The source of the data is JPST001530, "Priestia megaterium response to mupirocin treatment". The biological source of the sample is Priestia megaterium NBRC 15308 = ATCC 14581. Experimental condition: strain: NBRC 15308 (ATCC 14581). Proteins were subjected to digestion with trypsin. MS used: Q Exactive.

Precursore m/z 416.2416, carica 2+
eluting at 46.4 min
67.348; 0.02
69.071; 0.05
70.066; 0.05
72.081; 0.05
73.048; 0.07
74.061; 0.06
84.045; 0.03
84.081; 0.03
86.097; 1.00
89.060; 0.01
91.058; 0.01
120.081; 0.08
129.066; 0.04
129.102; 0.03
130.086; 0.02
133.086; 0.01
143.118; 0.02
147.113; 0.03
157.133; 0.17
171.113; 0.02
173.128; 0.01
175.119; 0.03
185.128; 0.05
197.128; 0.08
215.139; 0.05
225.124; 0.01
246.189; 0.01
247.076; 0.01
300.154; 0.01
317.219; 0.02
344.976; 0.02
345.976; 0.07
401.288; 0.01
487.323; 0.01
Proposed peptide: IADMILR - 0.80
Neutral mass: 830.469 Da
Explained peaks:
67.348; 0.02 "?"
69.071; 0.05 "?"
70.066; 0.05 "?"
72.081; 0.05 "?"
73.048; 0.07 "?"
74.061; 0.06 "?"
84.045; 0.03 "?"
84.081; 0.03 "?"
86.097; 1.00 "imm. L/I"
89.060; 0.01 "?"
91.058; 0.01 "?"
120.081; 0.08 "?"
129.066; 0.04 "?"
129.102; 0.03 "?"
130.086; 0.02 "?"
133.086; 0.01 "?"
143.118; 0.02 "?"
147.113; 0.03 "?"
157.133; 0.17 "a2"
171.113; 0.02 "?"
173.128; 0.01 "?"
175.119; 0.03 "y1"
185.128; 0.05 "b2"
197.128; 0.08 "?"
215.139; 0.05 "?"
225.124; 0.01 "?"
246.189; 0.01 "?"
247.076; 0.01 "internal DM"
300.154; 0.01 "b3"
317.219; 0.02 "?"
344.976; 0.02 "?"
345.976; 0.07 "?"
401.288; 0.01 "y3"
487.323; 0.01 "?"